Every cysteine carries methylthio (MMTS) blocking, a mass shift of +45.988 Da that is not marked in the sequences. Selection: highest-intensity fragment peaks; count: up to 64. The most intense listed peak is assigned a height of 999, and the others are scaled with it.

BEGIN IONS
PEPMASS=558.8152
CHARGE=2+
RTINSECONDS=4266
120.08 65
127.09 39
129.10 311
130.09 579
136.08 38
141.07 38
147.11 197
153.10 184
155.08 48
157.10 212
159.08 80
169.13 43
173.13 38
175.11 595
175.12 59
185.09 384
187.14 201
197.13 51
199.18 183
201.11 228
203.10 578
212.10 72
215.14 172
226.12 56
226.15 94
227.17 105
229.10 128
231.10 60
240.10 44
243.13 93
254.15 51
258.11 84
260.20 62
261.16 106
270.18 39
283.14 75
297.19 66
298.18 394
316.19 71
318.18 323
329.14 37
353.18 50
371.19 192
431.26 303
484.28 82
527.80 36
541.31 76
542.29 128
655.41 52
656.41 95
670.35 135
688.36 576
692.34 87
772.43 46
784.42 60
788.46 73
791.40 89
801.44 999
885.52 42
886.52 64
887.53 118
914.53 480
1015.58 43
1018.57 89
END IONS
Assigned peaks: 147.11 (y1 +K); 261.16 (y2 +N); 318.18 (y3 +G); 431.26 (y4 +L); 688.36 (y6 +EQ); 801.44 (y7 +L); 914.53 (y8 +I); 1015.58 (y9 +T); 203.10 (b2 +TT); 316.19 (b3 +I); 129.10 (y1-H2O); 130.09 (y1-NH3); 542.29 (y5-NH3); 670.35 (y6-H2O); 784.42 (y7-NH3); 185.09 (b2-H2O); 298.18 (b3-H2O); 175.11 (a2); 187.14 (int TI-CO); 197.13 (int TI-H2O); 199.18 (int IL-CO); 215.14 (int TI); 227.17 (int IL); 240.10 (int EQ-H2O); 243.13 (int LE); 258.11 (int EQ); 353.18 (int LEQ-H2O); 371.19 (int LEQ); 484.28 (int ILEQ)
Sequence: TTILEQLGNK
Assignment confidence: 99%
Modified residues: none; Monoisotopic mass: 1115.6186 Da; Precursor error: -2.5 ppm; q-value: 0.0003; Protein: ABC transporter domain-containing protein (AXG93_473s1180, A0A176W2H0); Location: 82-91; Precursor neutral mass: 1115.616 Da

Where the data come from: The sample was sourced from Marchantia polymorpha. Cleaved with trypsin. Run on Orbitrap Exploris 480, fragmented with HCD.